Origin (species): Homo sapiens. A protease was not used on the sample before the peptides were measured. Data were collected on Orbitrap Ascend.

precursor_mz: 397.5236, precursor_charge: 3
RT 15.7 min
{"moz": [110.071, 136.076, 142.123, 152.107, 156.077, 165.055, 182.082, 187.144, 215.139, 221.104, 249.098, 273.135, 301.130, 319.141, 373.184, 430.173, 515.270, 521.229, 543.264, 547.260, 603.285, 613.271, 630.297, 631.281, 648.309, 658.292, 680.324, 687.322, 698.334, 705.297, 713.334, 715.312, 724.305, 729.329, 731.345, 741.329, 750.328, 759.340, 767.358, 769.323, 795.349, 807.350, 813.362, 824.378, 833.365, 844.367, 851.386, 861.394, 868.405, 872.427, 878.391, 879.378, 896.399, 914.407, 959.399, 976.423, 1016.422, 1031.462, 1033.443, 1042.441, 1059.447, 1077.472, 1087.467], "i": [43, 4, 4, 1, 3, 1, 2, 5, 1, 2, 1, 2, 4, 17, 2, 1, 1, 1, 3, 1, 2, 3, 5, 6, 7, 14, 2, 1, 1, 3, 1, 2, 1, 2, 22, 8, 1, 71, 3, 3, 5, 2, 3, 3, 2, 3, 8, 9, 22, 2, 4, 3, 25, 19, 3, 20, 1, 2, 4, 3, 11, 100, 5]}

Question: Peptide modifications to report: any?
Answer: None.

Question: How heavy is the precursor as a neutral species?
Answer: Result 1189.549 Da; calc: (m/z − 1.00728) × 3.

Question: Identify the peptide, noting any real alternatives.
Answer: ITDRGGGSQHY
Estimated probability: 99%
Close rivals: n/a

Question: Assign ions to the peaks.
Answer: y10 1077.472, H immonium 110.071, y9 976.423, y2 319.141, y8 861.394, a2 187.144, Y immonium 136.076, y2-H2O 301.130, y7 705.297, y8-NH3 844.367, y9-NH3 959.399, internal-TDR 373.184, b9 872.427, y1 182.082, b2 215.139, y3-NH3 430.173

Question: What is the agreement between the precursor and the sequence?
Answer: That is an error of +1.2 ppm, since the calculated m/z is 397.5231.

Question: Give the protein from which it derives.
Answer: SAFB-like transcription modulator (SLTM, Q9NWH9), residues 937 to 947.